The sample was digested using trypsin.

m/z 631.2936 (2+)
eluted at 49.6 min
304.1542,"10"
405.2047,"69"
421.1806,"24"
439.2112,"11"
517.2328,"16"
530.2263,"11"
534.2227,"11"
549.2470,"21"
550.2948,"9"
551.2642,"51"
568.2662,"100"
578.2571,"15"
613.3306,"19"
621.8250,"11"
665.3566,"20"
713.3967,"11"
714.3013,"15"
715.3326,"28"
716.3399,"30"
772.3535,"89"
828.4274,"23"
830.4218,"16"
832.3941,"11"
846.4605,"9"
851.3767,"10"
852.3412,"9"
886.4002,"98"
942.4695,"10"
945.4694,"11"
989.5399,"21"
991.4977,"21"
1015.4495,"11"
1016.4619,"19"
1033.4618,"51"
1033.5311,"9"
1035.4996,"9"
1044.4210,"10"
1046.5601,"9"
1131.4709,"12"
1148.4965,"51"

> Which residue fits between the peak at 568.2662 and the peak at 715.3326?
The residue mass of phenylalanine (F) is 147.0684, which matches the gap of 147.0664.

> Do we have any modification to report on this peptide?
Negative.

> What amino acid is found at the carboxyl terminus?
R, that is, arginine.

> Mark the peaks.
  304.1542 y2 +ER
  405.2047 y3 +T
  568.2662 y4 +Y
  715.3326 y5 +F
  772.3535 y6 +G
  886.4002 y7 +N
  1033.4618 y8 +F
  517.2328 y8^2
  1148.4965 y9 +D
  1015.4495 y8-H2O
  1131.4709 y9-NH3

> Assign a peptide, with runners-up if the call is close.
- LDFNGFYTER	confident, 99%

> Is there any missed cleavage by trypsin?
No site was missed.

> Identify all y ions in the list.
y2, y3, y4, y5, y6, y7, y8 and y9.

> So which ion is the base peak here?
It is y4 at m/z 568.2662: the last 4 residues (YTER), charge 1+.